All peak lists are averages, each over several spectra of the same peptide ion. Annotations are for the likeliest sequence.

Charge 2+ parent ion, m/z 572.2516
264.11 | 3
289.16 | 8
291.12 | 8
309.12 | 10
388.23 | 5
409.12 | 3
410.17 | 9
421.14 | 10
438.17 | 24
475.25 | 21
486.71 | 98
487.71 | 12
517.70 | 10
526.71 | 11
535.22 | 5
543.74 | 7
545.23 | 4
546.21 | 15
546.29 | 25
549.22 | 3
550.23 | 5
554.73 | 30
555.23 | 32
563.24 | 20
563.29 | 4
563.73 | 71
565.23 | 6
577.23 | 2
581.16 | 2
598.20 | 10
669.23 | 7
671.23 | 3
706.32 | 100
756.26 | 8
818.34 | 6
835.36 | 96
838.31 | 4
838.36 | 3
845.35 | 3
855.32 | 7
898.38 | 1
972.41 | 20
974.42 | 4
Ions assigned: y2 at 289.16, y3 at 388.23, y4 at 475.25, y5 at 546.29, y6 at 706.32, y7 at 835.36, y8 at 972.41, y8^2+ at 486.71, y9^2+ at 543.74, b3 at 309.12, b4 at 438.17, b5 at 598.20, b6 at 669.23, b7 at 756.26, b8 at 855.32, y7-NH3 at 818.34, y9-NH3^2+ at 535.22, b3-H2O at 291.12, b4-NH3 at 421.14, b5-NH3 at 581.16, b8-NH3 at 838.31, a4 at 410.17, p-H2O^2+ at 563.24, p-NH3^2+ at 563.73
Leading candidate: GNHEC[Carbamidomethyl]ASVNR
Conf.: 99%
Modifications: carbamidomethylation on C5
Elemental formula: C43H70N18O17S
Intensity explained: 79%
Taxon: Zea mays
Order not shown by the fragments: N9-R10

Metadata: Taxonomy: Zea mays. Fragmentation = CID.